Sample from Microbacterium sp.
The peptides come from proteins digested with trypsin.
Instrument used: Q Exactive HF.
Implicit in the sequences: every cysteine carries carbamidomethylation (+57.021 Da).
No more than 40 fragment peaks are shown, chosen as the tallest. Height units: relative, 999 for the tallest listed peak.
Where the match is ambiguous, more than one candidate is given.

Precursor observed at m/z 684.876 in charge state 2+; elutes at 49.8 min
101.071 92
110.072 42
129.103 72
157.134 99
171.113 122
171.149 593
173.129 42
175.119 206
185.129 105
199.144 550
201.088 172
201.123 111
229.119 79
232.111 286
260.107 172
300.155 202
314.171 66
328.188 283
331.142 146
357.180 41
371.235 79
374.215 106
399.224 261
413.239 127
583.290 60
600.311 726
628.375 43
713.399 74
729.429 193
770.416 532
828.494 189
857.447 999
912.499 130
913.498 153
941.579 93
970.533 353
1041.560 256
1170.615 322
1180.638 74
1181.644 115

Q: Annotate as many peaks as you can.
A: 101.071: Q immonium | 157.134: int AL-CO | 171.113: int GL | 171.149: a2 | 173.129: int LS-CO | 175.119: y1 | 185.129: int AL | 199.144: b2 | 201.088: int EA | 201.123: int LS | 229.119: int VE | 300.155: int VEA | 314.171: int EAL | 328.188: b3 | 374.215: y3 | 399.224: b4 | 413.239: int VEAL | 583.290: y5-NH3 | 600.311: y5 | 713.399: y6 | 770.416: y7 | 857.447: y8 | 970.533: y9 | 1170.615: y11

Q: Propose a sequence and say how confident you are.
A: VVEALSGLPEAQR [99%]

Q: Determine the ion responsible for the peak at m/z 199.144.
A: You are looking at b2 at m/z 199.144, which corresponds to the first 2 residues (VV), charge 1+.